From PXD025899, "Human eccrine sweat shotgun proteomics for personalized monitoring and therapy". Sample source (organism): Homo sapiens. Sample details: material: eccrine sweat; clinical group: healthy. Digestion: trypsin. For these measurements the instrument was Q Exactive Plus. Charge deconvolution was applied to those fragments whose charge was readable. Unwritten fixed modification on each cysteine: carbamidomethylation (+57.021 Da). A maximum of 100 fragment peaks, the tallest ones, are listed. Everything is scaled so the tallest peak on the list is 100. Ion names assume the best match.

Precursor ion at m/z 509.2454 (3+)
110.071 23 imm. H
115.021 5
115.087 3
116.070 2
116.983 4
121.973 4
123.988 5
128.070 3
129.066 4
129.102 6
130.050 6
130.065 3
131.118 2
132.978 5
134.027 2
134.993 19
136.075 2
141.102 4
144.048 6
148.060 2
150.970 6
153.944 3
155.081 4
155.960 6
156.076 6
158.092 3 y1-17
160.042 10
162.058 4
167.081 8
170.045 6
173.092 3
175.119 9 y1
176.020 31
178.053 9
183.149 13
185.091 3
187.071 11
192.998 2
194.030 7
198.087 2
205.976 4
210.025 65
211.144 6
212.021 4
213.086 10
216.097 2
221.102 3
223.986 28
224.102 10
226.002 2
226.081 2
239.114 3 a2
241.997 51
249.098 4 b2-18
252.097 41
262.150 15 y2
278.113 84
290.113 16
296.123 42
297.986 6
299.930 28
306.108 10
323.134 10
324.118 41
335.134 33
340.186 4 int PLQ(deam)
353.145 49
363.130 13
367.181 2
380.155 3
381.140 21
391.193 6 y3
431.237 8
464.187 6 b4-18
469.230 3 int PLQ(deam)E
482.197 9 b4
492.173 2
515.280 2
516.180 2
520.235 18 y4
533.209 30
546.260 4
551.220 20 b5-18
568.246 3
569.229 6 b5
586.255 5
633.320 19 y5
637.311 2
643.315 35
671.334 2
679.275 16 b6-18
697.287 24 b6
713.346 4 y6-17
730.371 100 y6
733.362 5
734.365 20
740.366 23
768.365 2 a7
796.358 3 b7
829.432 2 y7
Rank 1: HENTSQVPLQ(deam)ESR
Confidence: 0.99
Other contenders: nothing close
Chemical formula: C62H100N20O25
Precursor error: -1.6 ppm
Precursor neutral mass: 1524.714 Da
Residues the ladder does not order: H1-T4